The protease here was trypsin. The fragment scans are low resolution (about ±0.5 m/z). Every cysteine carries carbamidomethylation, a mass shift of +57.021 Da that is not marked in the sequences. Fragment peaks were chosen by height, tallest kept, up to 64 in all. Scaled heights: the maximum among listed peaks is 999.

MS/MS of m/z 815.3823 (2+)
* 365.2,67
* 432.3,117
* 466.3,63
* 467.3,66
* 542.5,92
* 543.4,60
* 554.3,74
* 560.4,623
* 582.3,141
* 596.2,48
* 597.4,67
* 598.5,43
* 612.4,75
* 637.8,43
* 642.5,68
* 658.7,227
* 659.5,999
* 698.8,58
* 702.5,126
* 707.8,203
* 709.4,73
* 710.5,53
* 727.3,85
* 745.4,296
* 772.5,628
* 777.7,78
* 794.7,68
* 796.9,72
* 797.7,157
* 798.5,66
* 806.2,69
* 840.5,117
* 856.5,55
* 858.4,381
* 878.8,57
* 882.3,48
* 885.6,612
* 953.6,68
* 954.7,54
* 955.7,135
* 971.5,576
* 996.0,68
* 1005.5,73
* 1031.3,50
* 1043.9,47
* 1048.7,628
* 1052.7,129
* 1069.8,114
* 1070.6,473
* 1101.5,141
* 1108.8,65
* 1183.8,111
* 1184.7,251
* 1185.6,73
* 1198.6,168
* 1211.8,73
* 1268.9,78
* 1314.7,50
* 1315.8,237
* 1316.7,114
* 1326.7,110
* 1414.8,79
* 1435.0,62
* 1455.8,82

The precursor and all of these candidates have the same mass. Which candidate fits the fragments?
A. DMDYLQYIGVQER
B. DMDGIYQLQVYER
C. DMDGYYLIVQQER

The answer is C, DMDGYYLIVQQER.

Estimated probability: 99%
Peak assignments: y5 = 659.5 | y8 = 1048.7 | y6 = 772.5 | y4 = 560.4 | y7 = 885.6 | b8 = 971.5 | b9 = 1070.6 | b7 = 858.4 | b6 = 745.4 | b10 = 1198.6 | b5 = 582.3 | b7-H2O = 840.5 | y3 = 432.3 | b11 = 1326.7 | b6-H2O = 727.3 | b12 = 1455.8 | y10 = 1268.9 | a5 = 554.3 | y9 = 1211.8 | b8-H2O = 953.6 | y9-H2O++ = 597.4